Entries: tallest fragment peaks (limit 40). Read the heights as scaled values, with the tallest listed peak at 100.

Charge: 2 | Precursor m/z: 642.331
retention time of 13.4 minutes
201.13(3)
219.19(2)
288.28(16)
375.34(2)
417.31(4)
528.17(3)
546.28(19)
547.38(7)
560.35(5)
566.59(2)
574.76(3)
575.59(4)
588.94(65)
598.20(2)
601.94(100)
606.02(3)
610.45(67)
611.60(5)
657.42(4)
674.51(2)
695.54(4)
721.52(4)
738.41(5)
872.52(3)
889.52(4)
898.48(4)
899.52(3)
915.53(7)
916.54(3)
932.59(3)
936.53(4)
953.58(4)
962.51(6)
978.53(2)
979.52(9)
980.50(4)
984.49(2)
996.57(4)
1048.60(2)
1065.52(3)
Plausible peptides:
1. (itraq8)-SM(ox)AQEEIR [98%]
Calculated mass: 1282.6494 Da
Share of listed intensity explained: 38%
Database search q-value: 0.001
Stretches of unproven order: S1-A3, I7-R8
Ions assigned:
y2 288.28
y3 417.31
y4 546.28
y5 674.51
b3 610.45
b4 738.41
b6 996.57
y5-NH3 657.42
b4-NH3 721.52
b6-H2O 978.53
b6-NH3 979.52
y4 13C 547.38
b3 13C 611.60
b6-NH3 13C 980.50

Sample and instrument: The sample was taken from Rattus rattus. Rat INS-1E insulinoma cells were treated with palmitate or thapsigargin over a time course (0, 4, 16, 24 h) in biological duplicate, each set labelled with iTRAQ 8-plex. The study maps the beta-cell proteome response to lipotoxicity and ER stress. Sample conditions: material: INS-1E insulinoma cells; strain: INS-1E. Peptides were generated by digestion with trypsin. The spectra come from LTQ Orbitrap Velos, and fragmentation was by CID. Fragment masses are of low resolution, good to about 0.5 m/z.